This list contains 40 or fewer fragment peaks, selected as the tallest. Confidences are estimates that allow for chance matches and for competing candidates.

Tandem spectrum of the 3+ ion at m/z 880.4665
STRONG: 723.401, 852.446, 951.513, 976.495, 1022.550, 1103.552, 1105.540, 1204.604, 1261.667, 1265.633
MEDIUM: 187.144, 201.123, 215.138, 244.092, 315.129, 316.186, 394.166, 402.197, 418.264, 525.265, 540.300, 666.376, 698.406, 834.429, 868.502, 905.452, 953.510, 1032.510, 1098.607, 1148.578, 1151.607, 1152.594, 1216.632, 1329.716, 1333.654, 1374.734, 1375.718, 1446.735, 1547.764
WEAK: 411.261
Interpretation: LKEVDLGITEYINEAVEGFTGTIK - very strong, 99%
PTMs: none
Error: +1.3 ppm
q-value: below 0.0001
Protein's organism: Nasonia vitripennis
Precursor neutral mass: 2638.378 Da
Fragment ions:
  201.123 y4-NH3++
  244.092 int NE
  315.129 int NEA
  418.264 y4
  666.376 y6
  698.406 b6
  723.401 y7
  834.429 y8-H2O
  852.446 y8
  868.502 b8
  951.513 y9
  1022.550 y10
  1098.607 b10
  1151.607 y11
  1261.667 b11
  1265.633 y12
  1374.734 b12
Probably co-isolated: TITLEVEASDTIENVK (2+), giving b2 215.138, b3 316.186, y8 905.452, y9 976.495, y10 1105.540, y11 1204.604, y13 1446.735

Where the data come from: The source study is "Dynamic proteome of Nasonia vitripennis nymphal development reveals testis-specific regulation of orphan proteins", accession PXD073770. Sample: Nasonia vitripennis. The protease used was trypsin. Data acquired on Q Exactive HF.